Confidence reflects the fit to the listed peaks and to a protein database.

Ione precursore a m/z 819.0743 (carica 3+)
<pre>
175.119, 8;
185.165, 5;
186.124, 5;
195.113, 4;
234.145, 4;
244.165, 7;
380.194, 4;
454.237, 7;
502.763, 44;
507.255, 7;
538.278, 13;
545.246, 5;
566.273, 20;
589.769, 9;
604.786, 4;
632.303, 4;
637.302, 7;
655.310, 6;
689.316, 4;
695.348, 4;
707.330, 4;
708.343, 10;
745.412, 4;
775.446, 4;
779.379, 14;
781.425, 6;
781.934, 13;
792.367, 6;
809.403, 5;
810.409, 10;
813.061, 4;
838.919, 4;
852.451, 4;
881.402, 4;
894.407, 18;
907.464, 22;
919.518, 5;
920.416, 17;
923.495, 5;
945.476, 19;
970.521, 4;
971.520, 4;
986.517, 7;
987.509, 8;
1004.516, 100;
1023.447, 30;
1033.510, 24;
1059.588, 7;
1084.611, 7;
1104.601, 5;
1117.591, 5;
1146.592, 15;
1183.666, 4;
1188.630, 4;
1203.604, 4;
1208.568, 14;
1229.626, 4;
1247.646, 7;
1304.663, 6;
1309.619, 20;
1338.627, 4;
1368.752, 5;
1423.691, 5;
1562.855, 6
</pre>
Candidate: VSSSSGTTPFSSAAALPPGSYASLGR - 90%
Modifications: none
Elemental formula: C106H167N29O38
Theoretical neutral mass: 2454.2027 Da
Error: -0.7 ppm
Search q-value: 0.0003
From protein: CLIP-associating protein 1 (CLASP1, Q7Z460)
Protein's organism: Homo sapiens
Neutral mass: 2454.201 Da
Peak labels: 175.119: y1, 454.237: y9^2+, 502.763: y10^2+, 689.316: b8-H2O, 707.330: b8, 810.409: y8, 813.061: parent-H2O^3+, 907.464: y9, 986.517: y10-H2O, 1004.516: y10, 1117.591: y11, 1188.630: y12, 1338.627: b15

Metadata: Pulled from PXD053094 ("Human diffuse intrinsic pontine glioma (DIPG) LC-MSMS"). Sample organism: Homo sapiens. Recorded for this sample: material: anti-Flag immunoprecipitate from whole-cell lysate; extract: Flag affinity pull-down, SDS-PAGE gel bands. Peptides were generated by digestion with trypsin. How were the spectra acquired? On Q Exactive HF, using HCD.